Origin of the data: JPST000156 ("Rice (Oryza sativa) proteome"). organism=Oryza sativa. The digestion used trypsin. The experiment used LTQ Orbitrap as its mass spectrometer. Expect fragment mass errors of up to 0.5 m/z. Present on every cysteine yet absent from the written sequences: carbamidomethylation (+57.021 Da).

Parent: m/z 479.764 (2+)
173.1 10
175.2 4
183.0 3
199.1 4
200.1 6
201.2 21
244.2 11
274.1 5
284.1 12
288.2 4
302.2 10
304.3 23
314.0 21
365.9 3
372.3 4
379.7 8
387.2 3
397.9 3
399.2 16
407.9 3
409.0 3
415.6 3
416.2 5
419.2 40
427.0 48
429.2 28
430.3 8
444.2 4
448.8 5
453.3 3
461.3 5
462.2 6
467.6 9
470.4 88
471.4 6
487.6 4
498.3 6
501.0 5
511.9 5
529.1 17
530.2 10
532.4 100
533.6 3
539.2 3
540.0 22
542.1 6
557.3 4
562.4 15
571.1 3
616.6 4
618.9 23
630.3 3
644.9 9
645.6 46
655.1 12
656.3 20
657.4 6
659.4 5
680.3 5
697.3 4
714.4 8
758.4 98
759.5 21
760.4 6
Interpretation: AELILDER
Confidence: very high
Molecular formula: C41H71N11O15 | Monoisotopic mass: 957.5131 Da | Matched intensity: 53%
Assignments:
173.1	a_2
175.2	y_1
183.0	b_2-H2O
201.2	b_2
304.3	y_2
314.0	b_3
379.7	y_6++
419.2	y_3
470.4	parent-H2O++
532.4	y_4
645.6	y_5
758.4	y_6
759.5	y_6 13C